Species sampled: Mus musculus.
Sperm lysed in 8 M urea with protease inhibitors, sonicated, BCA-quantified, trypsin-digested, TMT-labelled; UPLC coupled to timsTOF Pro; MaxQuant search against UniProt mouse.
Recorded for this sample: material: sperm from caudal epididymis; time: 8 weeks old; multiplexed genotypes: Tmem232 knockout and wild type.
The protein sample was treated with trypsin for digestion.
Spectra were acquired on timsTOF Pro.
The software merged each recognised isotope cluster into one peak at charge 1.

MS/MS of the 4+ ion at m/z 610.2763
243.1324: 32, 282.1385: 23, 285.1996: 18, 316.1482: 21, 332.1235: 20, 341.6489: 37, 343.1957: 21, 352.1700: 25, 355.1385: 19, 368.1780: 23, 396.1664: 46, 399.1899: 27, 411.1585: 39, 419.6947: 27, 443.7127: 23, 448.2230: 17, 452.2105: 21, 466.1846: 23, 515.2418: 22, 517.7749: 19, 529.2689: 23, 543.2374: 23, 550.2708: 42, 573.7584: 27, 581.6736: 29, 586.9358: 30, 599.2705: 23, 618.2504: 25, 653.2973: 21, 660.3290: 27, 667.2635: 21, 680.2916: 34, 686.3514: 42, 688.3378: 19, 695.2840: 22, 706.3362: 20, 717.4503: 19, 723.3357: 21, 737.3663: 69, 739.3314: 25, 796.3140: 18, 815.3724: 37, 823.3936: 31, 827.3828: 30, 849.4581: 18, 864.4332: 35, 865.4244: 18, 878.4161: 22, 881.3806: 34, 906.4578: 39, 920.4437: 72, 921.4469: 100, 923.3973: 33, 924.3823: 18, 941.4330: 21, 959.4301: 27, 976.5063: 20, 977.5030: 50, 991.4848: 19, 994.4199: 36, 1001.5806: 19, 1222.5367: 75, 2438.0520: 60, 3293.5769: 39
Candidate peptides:
  (-17.03)-QFHFHWGAIDAWGSEHTVDSK (confidence 90%)
Modified residues: cyclisation to pyroglutamate on the N-terminus
Molecular formula: C113H148N30O32
Calculated mass: 2437.0876 Da
Cleavages seen: 8 of 20
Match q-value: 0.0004
Protein's organism: Mus musculus
Neutral mass: 2437.076 Da
Ion assignments: b10 = 1222.5367; b3 = 396.1664; y6 = 686.3514; int GSEH = 411.1585; b8 = 994.4199; b5 = 680.2916; b7 = 923.3973; y16 3+ = 586.9358; y7-H2O 2+ = 399.1899; y9 = 959.4301; a3 = 368.1780; b4 = 543.2374; a4 = 515.2418; y9-H2O = 941.4330; int TVD = 316.1482